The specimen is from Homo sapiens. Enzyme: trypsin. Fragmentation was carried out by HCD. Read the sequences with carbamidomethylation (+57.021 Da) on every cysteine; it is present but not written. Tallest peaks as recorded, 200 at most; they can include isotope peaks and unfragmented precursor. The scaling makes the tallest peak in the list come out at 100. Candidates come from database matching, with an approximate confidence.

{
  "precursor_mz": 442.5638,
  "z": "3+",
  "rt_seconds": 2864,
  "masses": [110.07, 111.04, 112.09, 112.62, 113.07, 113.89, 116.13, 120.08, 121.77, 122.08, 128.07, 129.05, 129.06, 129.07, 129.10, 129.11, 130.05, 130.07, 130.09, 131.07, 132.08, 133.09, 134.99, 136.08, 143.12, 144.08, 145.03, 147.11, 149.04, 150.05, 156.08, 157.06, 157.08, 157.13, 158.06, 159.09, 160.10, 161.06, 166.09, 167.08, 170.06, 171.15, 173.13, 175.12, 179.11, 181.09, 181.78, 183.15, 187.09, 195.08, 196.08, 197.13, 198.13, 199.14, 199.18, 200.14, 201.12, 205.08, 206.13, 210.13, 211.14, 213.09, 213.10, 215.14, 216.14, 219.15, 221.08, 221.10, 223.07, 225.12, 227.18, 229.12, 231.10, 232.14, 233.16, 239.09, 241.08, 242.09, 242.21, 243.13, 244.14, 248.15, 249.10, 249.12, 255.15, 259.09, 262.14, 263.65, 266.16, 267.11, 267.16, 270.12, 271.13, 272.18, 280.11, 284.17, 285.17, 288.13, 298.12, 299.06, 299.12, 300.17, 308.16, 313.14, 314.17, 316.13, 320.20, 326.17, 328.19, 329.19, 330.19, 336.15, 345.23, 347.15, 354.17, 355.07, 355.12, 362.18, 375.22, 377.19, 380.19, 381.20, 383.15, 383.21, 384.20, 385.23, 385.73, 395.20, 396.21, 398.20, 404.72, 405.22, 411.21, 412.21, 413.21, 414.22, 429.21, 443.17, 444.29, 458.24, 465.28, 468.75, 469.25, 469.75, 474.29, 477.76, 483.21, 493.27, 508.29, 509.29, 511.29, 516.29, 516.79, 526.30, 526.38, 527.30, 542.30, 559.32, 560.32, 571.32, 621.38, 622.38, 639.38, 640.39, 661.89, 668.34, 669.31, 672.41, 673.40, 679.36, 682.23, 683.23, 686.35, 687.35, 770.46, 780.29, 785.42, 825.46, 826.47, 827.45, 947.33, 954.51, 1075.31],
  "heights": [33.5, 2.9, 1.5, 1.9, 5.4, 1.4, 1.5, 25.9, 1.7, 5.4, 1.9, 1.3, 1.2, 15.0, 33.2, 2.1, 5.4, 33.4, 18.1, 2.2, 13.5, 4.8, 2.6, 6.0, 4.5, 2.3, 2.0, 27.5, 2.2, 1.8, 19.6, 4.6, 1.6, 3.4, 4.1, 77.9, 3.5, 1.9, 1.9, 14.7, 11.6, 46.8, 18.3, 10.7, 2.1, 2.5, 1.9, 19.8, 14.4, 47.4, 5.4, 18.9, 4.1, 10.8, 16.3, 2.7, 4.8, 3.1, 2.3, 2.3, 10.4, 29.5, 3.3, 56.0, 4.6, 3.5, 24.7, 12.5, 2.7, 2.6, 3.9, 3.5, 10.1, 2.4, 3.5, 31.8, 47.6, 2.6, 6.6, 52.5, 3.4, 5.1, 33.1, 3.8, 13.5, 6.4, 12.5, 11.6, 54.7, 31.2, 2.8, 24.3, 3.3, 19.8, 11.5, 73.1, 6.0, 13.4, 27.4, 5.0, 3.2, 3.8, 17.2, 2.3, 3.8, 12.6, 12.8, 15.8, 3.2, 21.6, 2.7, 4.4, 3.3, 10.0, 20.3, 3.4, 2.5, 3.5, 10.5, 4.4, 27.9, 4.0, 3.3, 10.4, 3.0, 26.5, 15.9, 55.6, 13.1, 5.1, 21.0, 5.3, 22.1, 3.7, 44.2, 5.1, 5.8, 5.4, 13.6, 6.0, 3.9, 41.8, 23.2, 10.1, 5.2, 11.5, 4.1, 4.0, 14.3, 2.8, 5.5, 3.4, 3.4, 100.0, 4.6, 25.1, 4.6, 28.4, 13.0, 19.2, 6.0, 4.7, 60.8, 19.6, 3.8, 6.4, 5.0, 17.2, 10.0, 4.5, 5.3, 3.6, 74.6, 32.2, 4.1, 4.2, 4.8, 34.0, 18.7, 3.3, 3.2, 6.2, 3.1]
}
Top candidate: EQ(+0.98)IEWLIEHK
Probability correct: 99%
Modified residues: deamidation on Q2 | Formula: C61H92N14O19 | Monoisotopic mass: 1324.6663 Da | Explained intensity: 43% | Neutral mass: 1324.670 Da
What each peak is: {"110.07": "imm H", "129.10": "y(1)-H2O", "130.09": "y(1)-NH3", "147.11": "y(1)", "159.09": "imm W", "160.10": "imm W 13C", "231.10": "a(2)", "241.08": "b(2)-H2O", "242.09": "b(2)-H2O 13C", "259.09": "b(2)", "263.65": "y(4) 2+", "266.16": "y(2)-H2O", "267.16": "y(2)-H2O 13C", "284.17": "y(2)", "285.17": "y(2) 13C", "320.20": "y(5) 2+", "354.17": "b(3)-H2O", "362.18": "internal IEH-H2O", "380.19": "internal IEH", "381.20": "internal IEH 13C", "395.20": "y(3)-H2O", "396.21": "y(3)-H2O 13C", "404.72": "y(6)-NH3 2+", "405.22": "y(6)-NH3 2+ 13C", "411.21": "internal IEW-H2O", "412.21": "internal IEW-H2O 13C", "413.21": "y(3)", "414.22": "y(3) 13C", "429.21": "internal IEW", "468.75": "y(7)-H2O 2+", "469.25": "y(7)-H2O 2+ 13C", "469.75": "y(7)-H2O 2+ 13C2", "477.76": "y(7) 2+", "483.21": "b(4)-H2O", "493.27": "internal LIEH", "508.29": "y(4)-H2O", "509.29": "y(4)-H2O 13C", "526.30": "y(4)", "527.30": "y(4) 13C", "542.30": "internal IEWL", "621.38": "y(5)-H2O", "622.38": "y(5)-H2O 13C", "639.38": "y(5)", "640.39": "y(5) 13C", "825.46": "y(6)", "826.47": "y(6) 13C", "954.51": "y(7)"}